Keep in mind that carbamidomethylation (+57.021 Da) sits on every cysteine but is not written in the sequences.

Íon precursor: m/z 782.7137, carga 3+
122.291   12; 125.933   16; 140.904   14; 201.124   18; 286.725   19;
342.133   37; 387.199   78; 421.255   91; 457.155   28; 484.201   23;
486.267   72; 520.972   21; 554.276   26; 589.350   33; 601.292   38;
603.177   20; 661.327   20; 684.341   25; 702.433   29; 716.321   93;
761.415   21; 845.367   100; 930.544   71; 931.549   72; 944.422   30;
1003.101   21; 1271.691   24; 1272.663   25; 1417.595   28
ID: HLGIPALLDPEDMVEN[Deamidated]DVPDR
Probability correct: 0.99
Mods: deamidation on N16
Elemental formula: C101H160N26O36S
Theoretical neutral mass: 2345.1209 Da
Share of listed intensity explained: 70%
Cleavages seen: 10 of 20
Marked peaks: {"342.133": "internal DPE", "387.199": "y3", "421.255": "b4", "457.155": "internal DPED", "486.267": "y4", "589.350": "b6", "601.292": "y5", "702.433": "b7", "716.321": "y6", "845.367": "y7", "930.544": "b9", "931.549": "b9 13C", "944.422": "y8"}

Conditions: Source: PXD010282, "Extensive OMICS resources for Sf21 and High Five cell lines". Species in the dataset: Spodoptera frugiperda and Trichoplusia ni. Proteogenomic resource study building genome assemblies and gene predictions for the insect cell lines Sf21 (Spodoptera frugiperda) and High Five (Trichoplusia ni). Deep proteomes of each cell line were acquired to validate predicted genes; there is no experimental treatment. Sample conditions: strain: High Five; material: cells; extract: tryptic peptides, high pH reversed-phase prefractionated; method: MaxQuant Andromeda peak list, HCD FTMS. Digested with trypsin. Multiply charged fragments may be listed at their singly charged m/z, since the data were charge-deconvoluted.